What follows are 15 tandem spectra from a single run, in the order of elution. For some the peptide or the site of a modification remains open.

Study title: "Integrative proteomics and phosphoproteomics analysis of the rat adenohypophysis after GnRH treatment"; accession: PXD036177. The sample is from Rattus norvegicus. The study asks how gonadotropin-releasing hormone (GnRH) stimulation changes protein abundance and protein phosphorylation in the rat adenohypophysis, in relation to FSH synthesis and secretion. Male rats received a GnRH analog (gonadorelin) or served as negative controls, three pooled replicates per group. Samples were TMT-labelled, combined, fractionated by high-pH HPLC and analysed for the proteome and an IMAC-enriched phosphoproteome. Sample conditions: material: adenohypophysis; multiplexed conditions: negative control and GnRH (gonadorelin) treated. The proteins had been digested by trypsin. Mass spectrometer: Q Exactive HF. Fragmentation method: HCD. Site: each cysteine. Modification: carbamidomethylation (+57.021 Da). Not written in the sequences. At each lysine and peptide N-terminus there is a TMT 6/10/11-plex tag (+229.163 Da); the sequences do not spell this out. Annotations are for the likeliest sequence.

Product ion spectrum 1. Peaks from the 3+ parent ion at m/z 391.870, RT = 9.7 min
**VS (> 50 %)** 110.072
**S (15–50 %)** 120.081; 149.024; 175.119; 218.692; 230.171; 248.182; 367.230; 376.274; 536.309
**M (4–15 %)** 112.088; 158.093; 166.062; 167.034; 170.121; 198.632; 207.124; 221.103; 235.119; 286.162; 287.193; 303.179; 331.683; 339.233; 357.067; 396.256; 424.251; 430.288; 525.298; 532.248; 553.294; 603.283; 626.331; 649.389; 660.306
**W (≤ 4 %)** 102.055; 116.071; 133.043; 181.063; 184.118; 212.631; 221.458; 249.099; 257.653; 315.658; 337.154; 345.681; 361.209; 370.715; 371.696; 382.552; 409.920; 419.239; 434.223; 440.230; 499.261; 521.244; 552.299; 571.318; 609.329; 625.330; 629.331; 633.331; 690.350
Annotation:
  110.072 immonium H
  230.171 whole tag
  120.081 immonium F
  175.119 y1
  367.230 b1
  303.179 y2
  286.162 b3^2+
  532.248 y5
  660.306 y7
  603.283 y6
  112.088 immonium R-17
  158.093 y1-17
  339.233 a1
  184.118 b1^2+
  571.318 b3
  257.653 b2^2+
Candidate sequences: {"HFGAGGN(+0.98)QR": 0.85, "HFGAGGNQ(+0.98)R": 0.05}
Modified residues: deamidation on N7; Precursor neutral mass: 1172.588 Da

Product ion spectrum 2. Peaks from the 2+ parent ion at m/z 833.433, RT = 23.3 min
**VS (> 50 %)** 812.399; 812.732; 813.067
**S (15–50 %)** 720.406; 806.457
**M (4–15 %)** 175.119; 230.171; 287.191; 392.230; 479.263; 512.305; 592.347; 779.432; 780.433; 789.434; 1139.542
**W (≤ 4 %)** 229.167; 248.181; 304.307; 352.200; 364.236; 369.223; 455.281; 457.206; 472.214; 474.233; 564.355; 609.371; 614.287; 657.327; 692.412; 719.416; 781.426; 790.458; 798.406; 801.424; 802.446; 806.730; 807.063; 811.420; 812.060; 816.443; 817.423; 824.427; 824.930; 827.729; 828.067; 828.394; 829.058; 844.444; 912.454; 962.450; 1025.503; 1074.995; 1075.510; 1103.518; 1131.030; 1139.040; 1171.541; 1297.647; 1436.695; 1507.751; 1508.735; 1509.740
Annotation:
  230.171 whole tag
  175.119 y1
  824.930 p-17^2+
  352.200 y3-17
  369.223 y3
  1297.647 b12
  844.444 b7
  824.427 p-18^2+
  816.443 a7
Candidate sequences: {"PGTNSTGPGPMAPPR": 0.25, "another sequence or form": 0.75}
Precursor neutral mass: 1664.851 Da

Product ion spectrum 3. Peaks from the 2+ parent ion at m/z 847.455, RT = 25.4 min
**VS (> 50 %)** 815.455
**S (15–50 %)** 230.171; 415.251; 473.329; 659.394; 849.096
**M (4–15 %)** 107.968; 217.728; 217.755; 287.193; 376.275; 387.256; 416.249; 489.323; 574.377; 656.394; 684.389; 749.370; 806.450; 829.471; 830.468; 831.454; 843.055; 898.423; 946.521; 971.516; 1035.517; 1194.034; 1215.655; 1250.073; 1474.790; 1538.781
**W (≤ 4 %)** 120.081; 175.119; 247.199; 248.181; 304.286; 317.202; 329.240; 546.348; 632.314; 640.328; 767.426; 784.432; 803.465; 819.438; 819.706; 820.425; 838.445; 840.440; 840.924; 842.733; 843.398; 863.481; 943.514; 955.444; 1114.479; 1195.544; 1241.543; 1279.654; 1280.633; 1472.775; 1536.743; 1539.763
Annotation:
  815.455 p-64^2+
  659.394 y4
  415.251 b2
  230.171 whole tag
  656.394 a5
  1035.517 b8
  971.516 b8-64
  1215.655 y10-64
  684.389 b5
  387.256 a2
  946.521 y7-64
  287.193 b1
  489.323 y2
  376.275 y1
  838.445 p-18^2+
  863.481 y6
  1279.654 y10
  546.348 y3
  120.081 immonium F
  767.426 b6-64
  640.328 y10^2+
Candidate sequences: {"GQP(+15.99)GVM(+15.99)GFP(+15.99)GP(+15.99)K": 0.70, "another sequence or form": 0.30}
Precursor neutral mass: 1692.895 Da

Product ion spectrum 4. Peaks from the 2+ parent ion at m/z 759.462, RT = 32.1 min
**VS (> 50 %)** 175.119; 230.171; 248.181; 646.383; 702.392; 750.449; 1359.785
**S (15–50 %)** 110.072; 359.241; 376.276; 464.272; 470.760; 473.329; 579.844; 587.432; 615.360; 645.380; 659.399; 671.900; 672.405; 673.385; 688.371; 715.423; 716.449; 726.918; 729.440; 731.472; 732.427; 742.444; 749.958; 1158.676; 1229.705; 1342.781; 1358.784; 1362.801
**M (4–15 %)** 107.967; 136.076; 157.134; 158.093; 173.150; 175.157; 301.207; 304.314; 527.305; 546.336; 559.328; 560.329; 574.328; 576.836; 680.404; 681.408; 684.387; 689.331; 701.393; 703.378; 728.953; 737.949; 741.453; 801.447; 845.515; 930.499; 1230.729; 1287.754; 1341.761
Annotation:
  750.449 p-17^2+
  175.119 y1
  230.171 whole tag
  359.241 y3
  615.360 b7^2+
  1158.676 b6
  672.405 y6
  1342.781 b8
  749.958 p-18^2+
  579.844 b6^2+
  587.432 b1
  671.900 b8^2+
  1229.705 b7
  801.447 y7
  560.329 y5 isotope
  845.515 b3
  930.499 y8
  559.328 y5
  158.093 y1-17
Candidate sequences: {"KEELAEALR at M+1": 0.99}
Modified residues: only the fixed ones; Precursor neutral mass: 1516.909 Da (M+1 peak)

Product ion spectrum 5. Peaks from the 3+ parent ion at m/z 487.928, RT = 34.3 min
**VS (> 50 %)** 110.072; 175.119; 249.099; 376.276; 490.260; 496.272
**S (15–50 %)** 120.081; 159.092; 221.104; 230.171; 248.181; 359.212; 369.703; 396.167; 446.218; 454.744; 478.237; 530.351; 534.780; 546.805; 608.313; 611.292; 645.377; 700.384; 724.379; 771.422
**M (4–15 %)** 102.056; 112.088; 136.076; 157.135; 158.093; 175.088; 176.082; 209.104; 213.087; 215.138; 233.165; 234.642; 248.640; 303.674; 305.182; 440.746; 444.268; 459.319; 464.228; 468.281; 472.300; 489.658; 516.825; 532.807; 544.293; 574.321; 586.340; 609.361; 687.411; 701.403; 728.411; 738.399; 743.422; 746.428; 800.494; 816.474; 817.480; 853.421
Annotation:
  110.072 immonium H
  496.272 b2
  175.119 y1
  230.171 whole tag
  120.081 immonium F
  359.212 b1
  369.703 b4^2+
  159.092 immonium W
  724.379 y5
  611.292 y4
  446.218 y3-18
  853.421 y6
  248.640 b2^2+
  468.281 a2
  464.228 y3
  738.399 b4
  102.056 immonium E
  158.093 y1-17
  305.182 b3^2+
  112.088 immonium R-17
  609.361 b3
Candidate sequences: {"EHLELFW(+15.99)SR": 0.75, "another sequence or form": 0.25}
Precursor neutral mass: 1460.762 Da

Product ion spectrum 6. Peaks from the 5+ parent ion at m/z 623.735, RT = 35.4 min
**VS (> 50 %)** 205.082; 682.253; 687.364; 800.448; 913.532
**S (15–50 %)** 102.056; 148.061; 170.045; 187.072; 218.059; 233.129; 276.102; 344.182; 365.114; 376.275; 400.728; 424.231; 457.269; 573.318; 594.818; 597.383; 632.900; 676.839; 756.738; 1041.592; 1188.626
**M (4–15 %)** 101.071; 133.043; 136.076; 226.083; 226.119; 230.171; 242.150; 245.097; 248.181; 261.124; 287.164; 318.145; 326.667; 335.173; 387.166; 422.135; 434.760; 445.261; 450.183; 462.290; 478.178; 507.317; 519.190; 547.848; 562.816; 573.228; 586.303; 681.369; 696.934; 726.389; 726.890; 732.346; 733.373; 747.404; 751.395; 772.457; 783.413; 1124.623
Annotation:
  376.275 y1
  632.900 b10^2+
  424.231 y5^2+
  597.383 b9^2+
  102.056 immonium E
  101.071 immonium Q
  230.171 whole tag
  696.934 b11^2+
  547.848 b8^2+
  507.317 y2
  733.373 y4-17
Candidate sequences: {"VLRPQVTAVAQQNQGEAPEPQDMK with a sodium ion in place of a proton (+21.982 Da) (unlocalised)": 0.40, "another sequence or form": 0.60}
Precursor neutral mass: 3113.639 Da

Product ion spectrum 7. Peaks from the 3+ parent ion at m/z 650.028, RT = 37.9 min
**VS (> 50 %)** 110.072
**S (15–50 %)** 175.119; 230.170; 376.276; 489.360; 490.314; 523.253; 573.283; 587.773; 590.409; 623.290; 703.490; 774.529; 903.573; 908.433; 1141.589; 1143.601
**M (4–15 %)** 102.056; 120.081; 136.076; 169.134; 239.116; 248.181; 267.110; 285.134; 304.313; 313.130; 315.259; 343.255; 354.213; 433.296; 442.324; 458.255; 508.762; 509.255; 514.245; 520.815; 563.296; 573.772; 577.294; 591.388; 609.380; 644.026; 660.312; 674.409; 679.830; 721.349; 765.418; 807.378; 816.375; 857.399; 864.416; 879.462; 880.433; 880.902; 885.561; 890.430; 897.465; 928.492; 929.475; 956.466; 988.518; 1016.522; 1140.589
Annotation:
  110.072 immonium H
  590.409 y3
  774.529 y5
  376.276 y1
  587.773 b9^2+
  230.170 whole tag
  623.290 b10^2+
  489.360 y2
  573.283 b4
  908.433 b7
  703.490 y4
  903.573 y6
  523.253 b8^2+
  890.430 b7-18
  120.081 immonium F
  807.378 b6
  660.312 b5
  880.433 a7
  721.349 b12-18^2+
  514.245 b8-18^2+
  267.110 internal-HE
  679.830 b11^2+
  239.116 internal-TH
  644.026 p-18^3+
  885.561 y6-18
  102.056 immonium E
  520.815 y7^2+
  458.255 b3
Candidate sequences: {"GGNN(+0.98)SFTHEALTLK": 0.85, "another sequence or form": 0.15}
Modified residues: deamidation on N4; Precursor neutral mass: 1947.062 Da

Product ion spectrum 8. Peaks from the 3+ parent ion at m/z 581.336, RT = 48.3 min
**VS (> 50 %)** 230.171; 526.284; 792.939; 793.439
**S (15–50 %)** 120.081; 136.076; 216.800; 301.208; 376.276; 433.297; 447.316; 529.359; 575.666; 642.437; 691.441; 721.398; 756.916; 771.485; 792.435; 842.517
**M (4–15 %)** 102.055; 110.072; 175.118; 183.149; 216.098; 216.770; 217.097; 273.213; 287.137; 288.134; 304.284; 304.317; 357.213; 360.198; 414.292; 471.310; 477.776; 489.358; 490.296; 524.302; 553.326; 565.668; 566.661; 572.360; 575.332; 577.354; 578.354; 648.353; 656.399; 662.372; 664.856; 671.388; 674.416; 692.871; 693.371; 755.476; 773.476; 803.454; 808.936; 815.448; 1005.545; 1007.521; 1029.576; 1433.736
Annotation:
  230.171 whole tag
  691.441 y4
  376.276 y1
  447.316 y2
  301.208 b1
  575.666 p-18^3+ isotope
  721.398 y12^2+
  578.354 y3
  414.292 b2
  674.416 y4-17
  575.332 p-18^3+
  273.213 a1
  572.360 b4
  664.856 y11^2+
Candidate sequences: {"AITGASLADIMAK and a sodium ion in place of a proton (+21.982 Da), position not fixed by the fragments": 0.90}
Precursor neutral mass: 1740.986 Da

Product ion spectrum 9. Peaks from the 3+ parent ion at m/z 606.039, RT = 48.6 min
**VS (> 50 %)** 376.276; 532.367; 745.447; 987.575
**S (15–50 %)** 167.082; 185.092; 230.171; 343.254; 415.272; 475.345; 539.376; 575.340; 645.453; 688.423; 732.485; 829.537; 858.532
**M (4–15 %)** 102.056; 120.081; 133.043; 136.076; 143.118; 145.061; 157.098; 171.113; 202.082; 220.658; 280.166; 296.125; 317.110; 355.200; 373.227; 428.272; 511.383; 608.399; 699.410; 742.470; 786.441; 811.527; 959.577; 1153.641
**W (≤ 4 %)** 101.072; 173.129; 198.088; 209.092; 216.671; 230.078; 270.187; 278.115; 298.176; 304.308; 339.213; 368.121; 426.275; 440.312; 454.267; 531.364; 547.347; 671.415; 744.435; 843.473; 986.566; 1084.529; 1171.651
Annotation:
  532.367 y3
  745.447 b5
  987.575 b7
  376.276 y1
  829.537 y6
  858.532 b6
  645.453 y4
  575.340 b3
  688.423 b4
  732.485 y5
  185.092 internal-PS
  475.345 y2
  230.171 whole tag
  415.272 y6^2+
  167.082 internal-PS-18
  102.056 immonium E
  157.098 internal-GV
  280.166 internal-PSL-18
  959.577 a7
  171.113 internal-IG
  143.118 internal-IG-28
  428.272 b2
  1153.641 b9-18
  120.081 immonium F
  355.200 internal-PSLG
  811.527 y6-18
  1171.651 b9
  547.347 a3
  454.267 internal-PSLGV
  298.176 internal-PSL
Candidate sequences: {"PTFIGIEPSLGVK": 0.99}
Modified residues: only the fixed ones; Precursor neutral mass: 1815.095 Da

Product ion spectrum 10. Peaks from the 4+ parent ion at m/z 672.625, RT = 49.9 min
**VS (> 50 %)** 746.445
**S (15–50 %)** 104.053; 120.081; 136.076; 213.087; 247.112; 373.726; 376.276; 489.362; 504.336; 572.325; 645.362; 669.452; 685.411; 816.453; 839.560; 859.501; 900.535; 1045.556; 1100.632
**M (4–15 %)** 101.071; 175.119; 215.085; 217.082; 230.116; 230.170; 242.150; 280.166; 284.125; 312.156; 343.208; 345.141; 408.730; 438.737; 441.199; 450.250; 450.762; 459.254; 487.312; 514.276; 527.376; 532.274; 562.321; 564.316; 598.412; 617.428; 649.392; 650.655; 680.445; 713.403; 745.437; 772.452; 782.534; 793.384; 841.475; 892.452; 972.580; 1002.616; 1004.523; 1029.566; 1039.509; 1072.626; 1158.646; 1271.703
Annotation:
  376.276 y1
  136.076 immonium Y
  504.336 y2
  669.452 b5
  900.535 y6
  839.560 b7
  598.412 b4
  782.534 b6
  101.071 immonium Q
  230.170 whole tag
  441.199 internal-PDVE
  617.428 y3
  284.125 internal-PDA
  312.156 internal-PDV
  487.312 y2-17
  242.150 internal-ALG
  527.376 b3
  1029.566 y7
  1002.616 b8
  345.141 internal-SEQ
Candidate sequences: {"LLAAALGYSEQPDVEPDALQK at M+1": 0.99}
Modified residues: only the fixed ones; Precursor neutral mass: 2686.471 Da (M+1 peak)

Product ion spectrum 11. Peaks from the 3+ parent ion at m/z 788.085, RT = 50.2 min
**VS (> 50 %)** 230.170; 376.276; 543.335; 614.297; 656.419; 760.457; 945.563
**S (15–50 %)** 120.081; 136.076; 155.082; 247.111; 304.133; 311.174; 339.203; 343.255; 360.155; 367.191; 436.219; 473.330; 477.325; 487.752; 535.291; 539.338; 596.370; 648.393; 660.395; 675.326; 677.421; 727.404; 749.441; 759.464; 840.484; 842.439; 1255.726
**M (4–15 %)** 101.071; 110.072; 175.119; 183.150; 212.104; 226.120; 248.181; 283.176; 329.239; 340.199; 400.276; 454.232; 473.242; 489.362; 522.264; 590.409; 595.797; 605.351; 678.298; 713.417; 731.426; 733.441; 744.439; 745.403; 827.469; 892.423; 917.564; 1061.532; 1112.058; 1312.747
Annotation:
  376.276 y1
  230.170 whole tag
  596.370 y3
  727.404 y4
  120.081 immonium F
  840.484 y5
  539.338 y2
  136.076 immonium Y
  101.071 immonium Q
  1061.532 b7
  713.417 b4
  827.469 b5
Candidate sequences: {"QQLNNM(+15.99)SFAEIIMGYK at M+1": 0.99}
Modified residues: oxidation on M6; Precursor neutral mass: 2361.233 Da (M+1 peak)

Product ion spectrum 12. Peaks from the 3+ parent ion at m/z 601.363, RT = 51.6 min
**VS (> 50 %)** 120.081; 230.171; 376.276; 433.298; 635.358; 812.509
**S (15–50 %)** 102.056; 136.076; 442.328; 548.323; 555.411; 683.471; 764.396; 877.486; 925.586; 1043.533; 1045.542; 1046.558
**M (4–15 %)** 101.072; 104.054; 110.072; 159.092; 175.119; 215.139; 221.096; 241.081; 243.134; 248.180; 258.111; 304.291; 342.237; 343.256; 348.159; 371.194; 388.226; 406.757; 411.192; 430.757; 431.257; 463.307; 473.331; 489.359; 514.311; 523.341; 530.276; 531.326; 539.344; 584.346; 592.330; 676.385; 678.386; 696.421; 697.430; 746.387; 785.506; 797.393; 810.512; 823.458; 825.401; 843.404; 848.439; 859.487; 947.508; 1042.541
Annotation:
  812.509 b5
  376.276 y1
  433.298 y2
  230.171 whole tag
  635.358 y4
  683.471 b4
  925.586 b6
  764.396 y5
  102.056 immonium E
  555.411 b3
  442.328 b2
  548.323 y3
  877.486 y6
  746.387 y5-18
  243.134 internal-EI
  343.256 b1
  101.072 immonium Q
  258.111 internal-QE
  215.139 internal-EI-28
  859.487 y6-18
  371.194 internal-LQE
Candidate sequences: {"LVLQEILESDGK": 0.99}
Modified residues: only the fixed ones; Precursor neutral mass: 1801.067 Da; Cleavage: one end was not made by the enzyme

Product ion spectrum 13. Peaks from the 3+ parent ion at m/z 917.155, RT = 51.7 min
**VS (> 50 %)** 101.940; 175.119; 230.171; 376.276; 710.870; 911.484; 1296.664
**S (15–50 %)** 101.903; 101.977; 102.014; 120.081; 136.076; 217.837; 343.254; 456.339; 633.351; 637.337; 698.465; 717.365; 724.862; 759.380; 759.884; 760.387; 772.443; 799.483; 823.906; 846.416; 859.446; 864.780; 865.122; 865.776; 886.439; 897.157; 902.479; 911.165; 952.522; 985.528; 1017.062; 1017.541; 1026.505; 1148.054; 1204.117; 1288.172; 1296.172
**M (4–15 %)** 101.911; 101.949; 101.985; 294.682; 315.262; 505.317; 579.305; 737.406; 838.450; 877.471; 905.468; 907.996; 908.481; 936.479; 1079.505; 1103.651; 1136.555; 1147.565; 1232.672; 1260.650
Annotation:
  911.484 p-17^3+
  175.119 y1
  230.171 whole tag
  1288.172 b16^2+
  343.254 b1
  911.165 p-18^3+
  136.076 immonium Y
  717.365 y5
  1204.117 y16^2+
  1026.505 y13^2+
  823.906 y10^2+
  1017.062 b12^2+
  760.387 y9^2+ 2nd isotope
  759.884 y9^2+ isotope
  456.339 b2
  952.522 b11^2+
  846.416 y6
  759.380 y9^2+
  698.465 b4
  1147.565 y15^2+
  1103.651 b7
  315.262 a1
Candidate sequences: {"LLLEYLEEKYEEHLYER with a sodium ion in place of a proton (+21.982 Da) (unlocalised)": 0.90}
Precursor neutral mass: 2748.443 Da

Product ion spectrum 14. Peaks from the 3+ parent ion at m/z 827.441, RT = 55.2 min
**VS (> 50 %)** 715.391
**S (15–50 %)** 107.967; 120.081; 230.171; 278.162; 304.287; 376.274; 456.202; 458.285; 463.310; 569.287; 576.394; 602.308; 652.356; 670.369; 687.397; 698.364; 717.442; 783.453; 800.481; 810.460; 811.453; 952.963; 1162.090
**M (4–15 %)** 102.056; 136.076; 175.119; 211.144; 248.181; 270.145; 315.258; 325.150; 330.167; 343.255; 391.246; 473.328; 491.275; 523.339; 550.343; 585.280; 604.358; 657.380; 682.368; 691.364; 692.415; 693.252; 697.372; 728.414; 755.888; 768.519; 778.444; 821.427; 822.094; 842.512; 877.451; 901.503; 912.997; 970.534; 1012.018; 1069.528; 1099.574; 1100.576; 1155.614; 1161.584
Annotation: nothing assigned
Candidate sequences: unknown
Precursor neutral mass: 2479.301 Da

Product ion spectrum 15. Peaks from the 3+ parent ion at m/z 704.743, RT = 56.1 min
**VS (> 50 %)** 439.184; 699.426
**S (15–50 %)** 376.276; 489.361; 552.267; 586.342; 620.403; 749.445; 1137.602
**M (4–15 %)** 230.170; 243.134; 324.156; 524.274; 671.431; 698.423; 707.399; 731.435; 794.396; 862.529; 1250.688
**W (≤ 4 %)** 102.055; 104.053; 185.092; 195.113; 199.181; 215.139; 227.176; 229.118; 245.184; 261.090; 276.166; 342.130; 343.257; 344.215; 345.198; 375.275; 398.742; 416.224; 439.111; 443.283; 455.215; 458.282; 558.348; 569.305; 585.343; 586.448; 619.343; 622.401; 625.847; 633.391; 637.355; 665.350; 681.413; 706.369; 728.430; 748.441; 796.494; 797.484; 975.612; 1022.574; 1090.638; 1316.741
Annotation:
  699.426 b4
  439.184 internal-PPED
  376.276 y1
  749.445 y4
  586.342 b3
  489.361 y2
  620.403 y3
  1137.602 b8
  552.267 internal-PPEDL
  862.529 y5
  1250.688 b9
  707.399 y10^2+
  671.431 a4
  230.170 whole tag
  324.156 internal-PPE
  243.134 internal-IE
  731.435 y4-18
  665.350 internal-PPEDLI
  342.130 internal-PED
  1316.741 y9
  458.282 b2
  558.348 a3
  455.215 internal-PEDL
  215.139 internal-IE-28
  1022.574 b7
  195.113 internal-PP
  681.413 b4-18
  975.612 y6
  227.176 internal-LI
  1090.638 y7
  261.090 internal-EM
  102.055 immonium E
  229.118 internal-DL
  199.181 internal-LI-28
  245.184 y2^2+
  345.198 b1
  104.053 immonium M
Candidate sequences: {"N(+0.98)LQIPPEDLIEMLK": 0.95}
Modified residues: deamidation on N1; Precursor neutral mass: 2111.207 Da